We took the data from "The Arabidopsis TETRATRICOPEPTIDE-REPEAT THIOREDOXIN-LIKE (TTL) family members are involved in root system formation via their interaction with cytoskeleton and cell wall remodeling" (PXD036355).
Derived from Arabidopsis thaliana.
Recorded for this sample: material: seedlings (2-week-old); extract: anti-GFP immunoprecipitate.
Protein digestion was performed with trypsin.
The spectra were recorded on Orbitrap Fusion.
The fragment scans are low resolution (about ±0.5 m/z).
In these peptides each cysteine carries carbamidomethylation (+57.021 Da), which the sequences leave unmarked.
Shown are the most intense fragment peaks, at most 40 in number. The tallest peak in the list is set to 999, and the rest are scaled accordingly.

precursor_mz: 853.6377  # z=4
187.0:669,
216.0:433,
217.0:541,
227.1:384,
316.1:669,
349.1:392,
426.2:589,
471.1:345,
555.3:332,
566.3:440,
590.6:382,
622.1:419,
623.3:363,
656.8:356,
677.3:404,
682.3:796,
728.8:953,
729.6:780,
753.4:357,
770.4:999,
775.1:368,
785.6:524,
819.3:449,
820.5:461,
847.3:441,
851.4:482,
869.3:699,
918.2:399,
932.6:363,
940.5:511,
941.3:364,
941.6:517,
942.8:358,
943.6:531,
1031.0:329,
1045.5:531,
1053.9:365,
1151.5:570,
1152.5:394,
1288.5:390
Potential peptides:
1. YANPEIMIMENGYGEELGASDSVAVGTADHNR picked at isotope +1	90%
Modified residues: none; Calculated monoisotopic mass: 3409.5191 Da; Explained intensity: 23%; Bonds covered: 8 of 31; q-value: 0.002; Measured neutral mass: 3410.522 Da (M+1 peak); Order not shown by the fragments: Y1-N3, P4-M7, M9-E16, L17-V23, G26-D29, H30-R32
Ions assigned:
426.2: y3 +HNR
770.4: y7
869.3: y8 +V
940.5: y9 +A
785.6: y16 2+
349.1: b3 +YAN
819.3: b7
932.6: b8 +I